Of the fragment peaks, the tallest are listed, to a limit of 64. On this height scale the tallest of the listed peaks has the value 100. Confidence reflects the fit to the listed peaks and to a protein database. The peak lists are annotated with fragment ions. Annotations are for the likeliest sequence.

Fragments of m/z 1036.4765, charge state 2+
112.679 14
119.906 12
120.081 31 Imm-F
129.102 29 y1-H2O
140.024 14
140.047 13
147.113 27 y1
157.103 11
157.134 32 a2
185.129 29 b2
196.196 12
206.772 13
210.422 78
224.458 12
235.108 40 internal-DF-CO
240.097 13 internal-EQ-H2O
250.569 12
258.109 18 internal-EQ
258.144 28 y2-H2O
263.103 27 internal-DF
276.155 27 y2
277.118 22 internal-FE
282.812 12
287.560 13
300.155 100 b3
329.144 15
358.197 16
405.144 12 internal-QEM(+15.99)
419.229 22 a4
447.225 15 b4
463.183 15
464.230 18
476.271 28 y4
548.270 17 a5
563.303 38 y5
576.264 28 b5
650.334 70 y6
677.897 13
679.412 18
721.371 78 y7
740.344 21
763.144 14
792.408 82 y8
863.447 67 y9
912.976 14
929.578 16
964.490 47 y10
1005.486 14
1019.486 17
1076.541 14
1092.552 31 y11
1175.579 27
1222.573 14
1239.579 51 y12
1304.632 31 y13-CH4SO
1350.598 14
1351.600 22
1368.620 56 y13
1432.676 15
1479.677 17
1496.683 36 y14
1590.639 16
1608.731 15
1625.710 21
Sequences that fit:
1) ALDFEQEM(+15.99)QTAAASSSLEK, probability 99%
Theoretical neutral mass: 2070.9416 Da | Share of listed intensity explained: 66% | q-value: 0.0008 | Protein: Actin, cytoplasmic-like (LOC116301916, A0A6P8IJM9) | Precursor neutral mass: 2070.938 Da | Specificity: one end was not made by the enzyme | Order taken from the database: A1-L2, S16-L17

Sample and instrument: Source species: Actinia fragacea. Recorded for this sample: extract: SDT buffer protein extract, trypsin digest. Protein cleavage by trypsin. Spectra were recorded on Q Exactive HF using HCD fragmentation.